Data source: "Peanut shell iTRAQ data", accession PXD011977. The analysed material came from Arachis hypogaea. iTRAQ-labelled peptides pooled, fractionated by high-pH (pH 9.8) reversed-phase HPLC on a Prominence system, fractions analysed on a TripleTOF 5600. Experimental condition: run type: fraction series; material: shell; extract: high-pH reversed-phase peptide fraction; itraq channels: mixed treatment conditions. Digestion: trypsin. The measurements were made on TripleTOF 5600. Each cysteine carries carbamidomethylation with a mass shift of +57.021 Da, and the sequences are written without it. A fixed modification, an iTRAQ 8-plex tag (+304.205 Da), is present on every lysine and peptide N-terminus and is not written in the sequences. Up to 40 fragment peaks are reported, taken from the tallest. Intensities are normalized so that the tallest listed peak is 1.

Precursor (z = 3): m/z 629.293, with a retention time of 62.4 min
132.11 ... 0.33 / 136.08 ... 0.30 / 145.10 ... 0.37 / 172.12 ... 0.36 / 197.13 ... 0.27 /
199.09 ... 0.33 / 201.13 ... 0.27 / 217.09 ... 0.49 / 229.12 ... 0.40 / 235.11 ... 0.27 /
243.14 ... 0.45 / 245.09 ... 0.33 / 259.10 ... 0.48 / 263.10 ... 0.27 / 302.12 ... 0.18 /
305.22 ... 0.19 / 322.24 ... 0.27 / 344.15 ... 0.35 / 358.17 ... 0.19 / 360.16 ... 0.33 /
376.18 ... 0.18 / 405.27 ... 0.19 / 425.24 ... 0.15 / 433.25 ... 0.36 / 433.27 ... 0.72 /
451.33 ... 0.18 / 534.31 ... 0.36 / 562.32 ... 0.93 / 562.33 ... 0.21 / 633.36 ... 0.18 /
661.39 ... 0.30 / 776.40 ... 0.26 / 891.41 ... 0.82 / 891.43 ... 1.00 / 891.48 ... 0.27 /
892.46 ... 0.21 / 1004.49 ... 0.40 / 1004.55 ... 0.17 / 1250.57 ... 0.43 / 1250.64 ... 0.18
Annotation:
433.27,b1
562.32,b2
661.39,b3
776.40,b4
891.43,b5
1250.57,b8
243.14,y2-H2O
358.17,y3-H2O
534.31,a2
344.15,internal-EVD
360.16,internal-DLM
Best hit: QEVDDLMDFIDEI
Match confidence: 0.99
Monoisotopic mass: 1884.8970 Da
Share of listed intensity explained: 38%
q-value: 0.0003
Protein: Dolichyl-diphosphooligosaccharide--protein glycosyltransferase subunit 1 (Ahy_A07g034914, A0A445CDB6)
Position in protein: 615-627
Organism: Arachis hypogaea
Neutral mass: 1884.857 Da
Residues whose order the peaks leave open: L6-D8, F9-I13